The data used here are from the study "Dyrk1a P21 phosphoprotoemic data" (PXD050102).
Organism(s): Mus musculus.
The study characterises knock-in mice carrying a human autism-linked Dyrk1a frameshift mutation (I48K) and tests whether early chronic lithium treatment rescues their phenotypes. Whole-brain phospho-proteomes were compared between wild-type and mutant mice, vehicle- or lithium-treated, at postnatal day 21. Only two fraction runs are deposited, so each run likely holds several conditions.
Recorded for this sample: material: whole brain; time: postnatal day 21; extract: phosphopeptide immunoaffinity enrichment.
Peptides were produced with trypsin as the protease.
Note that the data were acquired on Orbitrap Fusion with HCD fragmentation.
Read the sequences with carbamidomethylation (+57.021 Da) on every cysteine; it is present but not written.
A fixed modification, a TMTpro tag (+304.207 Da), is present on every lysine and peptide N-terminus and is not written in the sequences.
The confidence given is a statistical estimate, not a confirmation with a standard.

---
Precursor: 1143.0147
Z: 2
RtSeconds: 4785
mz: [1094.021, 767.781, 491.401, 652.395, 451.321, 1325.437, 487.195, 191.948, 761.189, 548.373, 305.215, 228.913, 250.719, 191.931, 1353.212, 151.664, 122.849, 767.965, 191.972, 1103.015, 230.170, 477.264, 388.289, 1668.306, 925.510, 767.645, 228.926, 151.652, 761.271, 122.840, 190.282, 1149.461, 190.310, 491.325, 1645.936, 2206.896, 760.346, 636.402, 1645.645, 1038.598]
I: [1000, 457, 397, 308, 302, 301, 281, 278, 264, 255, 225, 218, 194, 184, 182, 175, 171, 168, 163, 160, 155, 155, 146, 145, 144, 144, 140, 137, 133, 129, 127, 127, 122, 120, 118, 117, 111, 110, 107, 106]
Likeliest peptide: GDDS(+79.97)DEEDLCISNK
Posterior probability: 0.90
Mods: phosphorylation on S4
Cleavages seen: 5 of 13
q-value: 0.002
What each peak is:
1094.021 → precursor-H3PO4²⁺
652.395 → y3
451.321 → y1
305.215 → tag ion
477.264 → b2
925.510 → y5
1149.461 → b8-H3PO4
1038.598 → y6